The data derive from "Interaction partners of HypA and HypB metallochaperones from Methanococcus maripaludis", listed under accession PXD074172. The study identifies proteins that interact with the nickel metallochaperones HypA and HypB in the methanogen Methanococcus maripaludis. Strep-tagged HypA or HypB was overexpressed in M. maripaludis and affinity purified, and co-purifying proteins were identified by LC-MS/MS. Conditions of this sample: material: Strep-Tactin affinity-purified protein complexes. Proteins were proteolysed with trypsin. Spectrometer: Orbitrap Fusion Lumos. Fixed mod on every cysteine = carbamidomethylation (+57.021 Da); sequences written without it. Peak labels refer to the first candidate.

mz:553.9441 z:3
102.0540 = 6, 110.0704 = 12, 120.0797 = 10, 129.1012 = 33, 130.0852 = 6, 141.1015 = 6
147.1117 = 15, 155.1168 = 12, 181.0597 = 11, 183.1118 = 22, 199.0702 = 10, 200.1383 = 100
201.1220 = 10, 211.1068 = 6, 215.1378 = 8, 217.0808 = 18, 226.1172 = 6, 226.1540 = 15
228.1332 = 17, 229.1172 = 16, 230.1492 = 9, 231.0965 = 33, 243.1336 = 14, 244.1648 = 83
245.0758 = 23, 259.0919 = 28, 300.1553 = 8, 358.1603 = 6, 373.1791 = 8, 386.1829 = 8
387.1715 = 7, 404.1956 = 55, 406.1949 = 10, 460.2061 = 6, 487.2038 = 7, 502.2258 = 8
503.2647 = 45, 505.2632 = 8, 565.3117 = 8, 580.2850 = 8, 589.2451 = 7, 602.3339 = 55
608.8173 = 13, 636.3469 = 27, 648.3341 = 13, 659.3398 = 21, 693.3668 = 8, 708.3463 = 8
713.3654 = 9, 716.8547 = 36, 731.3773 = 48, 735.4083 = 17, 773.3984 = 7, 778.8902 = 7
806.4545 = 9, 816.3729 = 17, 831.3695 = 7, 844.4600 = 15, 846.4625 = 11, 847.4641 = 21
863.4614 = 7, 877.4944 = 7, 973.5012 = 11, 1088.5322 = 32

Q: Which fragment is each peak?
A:
y1 +K	147.1117
y2 +P	244.1648
y3 +C	404.1956
y4 +V	503.2647
y5 +V	602.3339
y6 +E	731.3773
y7 +L	844.4600
y8 +E	973.5012
y9 +D	1088.5322
y10^2 +K	608.8173
y11^2 +T	659.3398
y12^2 +D	716.8547
y13^2 +L	773.3984
b2 +NL	228.1332
b7	816.3729
y1-H2O	129.1012
y1-NH3	130.0852
y2-H2O	226.1540
y3-H2O	386.1829
y3-NH3	387.1715
y6-H2O	713.3654
y12-NH3^2	708.3463
b2-NH3	211.1068
a2	200.1383
internal-DT-H2O	199.0702
internal-LD-CO	201.1220
internal-EL-CO	215.1378
internal-DT	217.0808
internal-LD	229.1172
internal-TK	230.1492
internal-EL	243.1336
internal-DE	245.0758
internal-DEL	358.1603
internal-DTKD	460.2061
internal-DELE	487.2038
Imm-E	102.0540

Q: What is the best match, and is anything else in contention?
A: NLDTKDELEVVCPK
Probability: 99%

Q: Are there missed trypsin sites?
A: 1, namely after K5.